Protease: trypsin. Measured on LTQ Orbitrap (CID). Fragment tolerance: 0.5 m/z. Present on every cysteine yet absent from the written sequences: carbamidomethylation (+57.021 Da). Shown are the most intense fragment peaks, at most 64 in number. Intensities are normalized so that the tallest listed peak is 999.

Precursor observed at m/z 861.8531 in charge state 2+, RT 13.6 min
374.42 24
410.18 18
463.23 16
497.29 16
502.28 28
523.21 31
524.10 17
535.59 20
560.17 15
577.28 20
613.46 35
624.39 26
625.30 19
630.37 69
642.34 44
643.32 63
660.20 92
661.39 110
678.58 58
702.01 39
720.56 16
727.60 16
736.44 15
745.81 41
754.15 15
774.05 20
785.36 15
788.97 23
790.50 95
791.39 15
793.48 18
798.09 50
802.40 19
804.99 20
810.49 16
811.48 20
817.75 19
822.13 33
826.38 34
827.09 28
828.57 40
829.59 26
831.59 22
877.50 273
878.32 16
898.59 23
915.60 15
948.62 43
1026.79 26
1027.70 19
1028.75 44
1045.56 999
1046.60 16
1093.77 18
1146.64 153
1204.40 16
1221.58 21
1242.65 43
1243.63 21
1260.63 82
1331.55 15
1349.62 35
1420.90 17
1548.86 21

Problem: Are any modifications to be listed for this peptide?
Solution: No reportable modification.

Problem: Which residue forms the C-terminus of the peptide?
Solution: Arginine (R).

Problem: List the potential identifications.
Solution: {"AGSSCNTPASCQQQAR": "90%"}

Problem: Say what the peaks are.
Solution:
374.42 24 y3
410.18 18 unknown
463.23 16 unknown
497.29 16 unknown
502.28 28 y4
523.21 31 unknown
524.10 17 unknown
535.59 20 unknown
560.17 15 unknown
577.28 20 b6
613.46 35 y5-NH3
624.39 26 unknown
625.30 19 unknown
630.37 69 y5
642.34 44 unknown
643.32 63 unknown
660.20 92 b7-H2O
661.39 110 b7-NH3
678.58 58 unknown
702.01 39 y12-H2O(2+)
720.56 16 unknown
727.60 16 unknown
736.44 15 unknown
745.81 41 unknown
754.15 15 unknown
774.05 20 unknown
785.36 15 unknown
788.97 23 y14-H2O(2+)
790.50 95 y6
791.39 15 y6 M+1
793.48 18 unknown
798.09 50 y14(2+)
802.40 19 unknown
804.99 20 unknown
810.49 16 unknown
811.48 20 unknown
817.75 19 unknown
822.13 33 unknown
826.38 34 y15(2+)
827.09 28 unknown
828.57 40 b9-H2O
829.59 26 b9-H2O M+1
831.59 22 unknown
877.50 273 y7
878.32 16 y7 M+1
898.59 23 unknown
915.60 15 unknown
948.62 43 y8
1026.79 26 unknown
1027.70 19 unknown
1028.75 44 unknown
1045.56 999 y9
1046.60 16 y9 M+1
1093.77 18 unknown
1146.64 153 y10
1204.40 16 unknown
1221.58 21 b12
1242.65 43 y11-H2O
1243.63 21 unknown
1260.63 82 y11
1331.55 15 unknown
1349.62 35 b13
1420.90 17 unknown
1548.86 21 b15

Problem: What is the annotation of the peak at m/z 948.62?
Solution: Assignment for m/z 948.62: y8, i.e. the last 8 residues (ASCQQQAR), charge 1+.